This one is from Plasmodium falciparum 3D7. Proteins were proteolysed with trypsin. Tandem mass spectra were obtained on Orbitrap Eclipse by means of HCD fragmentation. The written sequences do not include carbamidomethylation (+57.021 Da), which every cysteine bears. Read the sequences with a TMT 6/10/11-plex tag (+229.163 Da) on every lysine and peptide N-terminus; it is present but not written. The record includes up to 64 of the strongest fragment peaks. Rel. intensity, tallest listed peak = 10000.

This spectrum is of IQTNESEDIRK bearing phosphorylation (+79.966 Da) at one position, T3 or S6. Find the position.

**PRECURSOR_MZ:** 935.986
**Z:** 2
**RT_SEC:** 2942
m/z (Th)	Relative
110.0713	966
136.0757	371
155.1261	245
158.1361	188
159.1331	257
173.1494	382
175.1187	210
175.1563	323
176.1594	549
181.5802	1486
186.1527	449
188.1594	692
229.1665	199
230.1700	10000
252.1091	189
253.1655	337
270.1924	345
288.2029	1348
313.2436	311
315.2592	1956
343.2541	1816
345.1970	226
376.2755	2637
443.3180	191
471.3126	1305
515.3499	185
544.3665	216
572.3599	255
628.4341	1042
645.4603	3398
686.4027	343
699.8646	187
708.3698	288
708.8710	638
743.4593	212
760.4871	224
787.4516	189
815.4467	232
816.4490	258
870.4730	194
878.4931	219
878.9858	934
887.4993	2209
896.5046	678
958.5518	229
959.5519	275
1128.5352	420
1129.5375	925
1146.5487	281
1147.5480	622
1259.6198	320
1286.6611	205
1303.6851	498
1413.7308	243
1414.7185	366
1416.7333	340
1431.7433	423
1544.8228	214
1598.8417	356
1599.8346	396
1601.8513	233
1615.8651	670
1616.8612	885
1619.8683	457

With the modification on S6 there is a fit to b3 at 572.3599, b4 at 686.4027 and b5 at 815.4467; with it on T3 there is not. Site = S6; peptide = IQTNES(ph)EDIRK.

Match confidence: 0.99
Identified fragments:
m/z 230.1700: whole tag
m/z 315.2592: a1
m/z 343.2541: b1
m/z 376.2755: y1
m/z 443.3180: a2
m/z 471.3126: b2
m/z 515.3499: y2-NH3
m/z 544.3665: a3
m/z 572.3599: b3
m/z 628.4341: y3-NH3
m/z 645.4603: y3
m/z 686.4027: b4
m/z 743.4593: y4-NH3
m/z 760.4871: y4
m/z 787.4516: a5
m/z 815.4467: b5
m/z 958.5518: y6-H3PO4
m/z 959.5519: y6-H3PO4 iso1
m/z 1128.5352: b8-H3PO4